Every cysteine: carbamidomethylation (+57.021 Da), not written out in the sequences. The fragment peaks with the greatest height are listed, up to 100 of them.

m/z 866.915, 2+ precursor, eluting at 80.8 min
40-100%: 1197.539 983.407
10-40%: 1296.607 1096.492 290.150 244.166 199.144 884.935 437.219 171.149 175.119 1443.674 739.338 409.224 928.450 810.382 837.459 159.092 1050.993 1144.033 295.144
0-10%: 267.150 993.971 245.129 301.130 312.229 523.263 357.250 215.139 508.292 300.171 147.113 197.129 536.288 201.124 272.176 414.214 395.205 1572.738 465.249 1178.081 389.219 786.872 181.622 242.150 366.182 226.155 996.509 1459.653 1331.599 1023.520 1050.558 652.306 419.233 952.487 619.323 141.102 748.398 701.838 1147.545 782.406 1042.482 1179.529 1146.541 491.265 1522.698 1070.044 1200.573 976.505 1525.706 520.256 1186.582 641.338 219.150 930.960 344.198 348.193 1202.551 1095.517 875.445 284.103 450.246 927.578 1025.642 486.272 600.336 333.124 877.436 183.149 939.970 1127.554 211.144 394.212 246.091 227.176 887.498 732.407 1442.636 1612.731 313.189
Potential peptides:
1. AAFFVTLDESEQGYR, probability 99%
Mods: none | Formula: C78H113N19O26 | Intensity explained: 51% | Observed mass: 1731.815 Da | Order not shown by the fragments: A1-F3, D8-E9, G13-Y14
Peak annotations: 175.12 (y1), 197.13 (internal TL-H2O), 201.12 (internal VT), 215.14 (internal TL), 267.15 (internal FF-CO), 290.15 (b3), 295.14 (internal FF), 348.19 (internal FVT), 366.18 (internal AFF), 394.21 (internal FFV), 395.21 (y3), 409.22 (a4), 437.22 (b4), 465.25 (internal AFFV), 508.29 (a5), 523.26 (y4), 536.29 (b5), 619.32 (b6-H2O), 652.31 (y5), 732.41 (b7-H2O), 739.34 (y6), 786.87 (y13-H2O++), 983.41 (y8), 1096.49 (y9), 1179.53 (y10-H2O), 1197.54 (y10), 1296.61 (y11), 1443.67 (y12), 1572.74 (y13-H2O)
Another precursor seems to contribute: VVIWNMSPVLQEDDEKDENIPK (3+), giving 147.11 (y1), 199.14 (b2), 244.17 (y2), 312.23 (b3), 357.25 (y3), 600.34 (y5), 1202.55 (y10), 1331.60 (y11), 1459.65 (y12)

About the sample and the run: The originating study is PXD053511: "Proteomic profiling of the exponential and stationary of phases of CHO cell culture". Sample organism: Cricetulus griseus. Recorded for this sample: strain: CHO-K1GS (non-antibody producing); material: cell pellet; medium: CD FortiCHO with 4 mM L-glutamine; treatment: cycloheximide before harvest; dose: 100 µg/ml for 5 min; time: 96 h (exponential phase). Digestion enzyme: trypsin. Instrument: Orbitrap Eclipse, HCD.